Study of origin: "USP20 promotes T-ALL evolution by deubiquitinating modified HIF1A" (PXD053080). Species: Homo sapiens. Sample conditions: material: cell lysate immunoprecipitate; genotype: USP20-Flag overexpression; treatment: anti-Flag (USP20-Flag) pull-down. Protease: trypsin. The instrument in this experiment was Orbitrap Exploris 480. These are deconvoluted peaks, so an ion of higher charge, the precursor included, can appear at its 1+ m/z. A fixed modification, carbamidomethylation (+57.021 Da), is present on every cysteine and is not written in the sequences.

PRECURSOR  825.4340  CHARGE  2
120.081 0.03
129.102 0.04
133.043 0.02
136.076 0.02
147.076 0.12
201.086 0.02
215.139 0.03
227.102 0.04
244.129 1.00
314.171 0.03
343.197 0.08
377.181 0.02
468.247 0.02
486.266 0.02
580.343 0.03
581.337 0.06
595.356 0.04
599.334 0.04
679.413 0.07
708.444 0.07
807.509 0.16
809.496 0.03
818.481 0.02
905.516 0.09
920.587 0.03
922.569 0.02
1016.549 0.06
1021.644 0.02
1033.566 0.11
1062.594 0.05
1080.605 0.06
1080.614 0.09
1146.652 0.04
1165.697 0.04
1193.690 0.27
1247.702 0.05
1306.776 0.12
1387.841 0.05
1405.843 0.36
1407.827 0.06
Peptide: EICTIQSSGGIMLLK - highly likely
Modified residues: only the fixed ones | Calculated monoisotopic mass: 1648.8528 Da | Matched intensity: 13% | Source protein: Exosome complex component RRP45 (EXOSC9, Q06265) | Location: 230-244 | Species: Homo sapiens | Precursor neutral mass: 1648.853 Da
Ions assigned:
  129.102 y1-18
  133.043 imm. C(cam)
  215.139 a2
  818.481 y8
  905.516 y9
  1016.549 y10-17
  1033.566 y10
  1146.652 y11
  1247.702 y12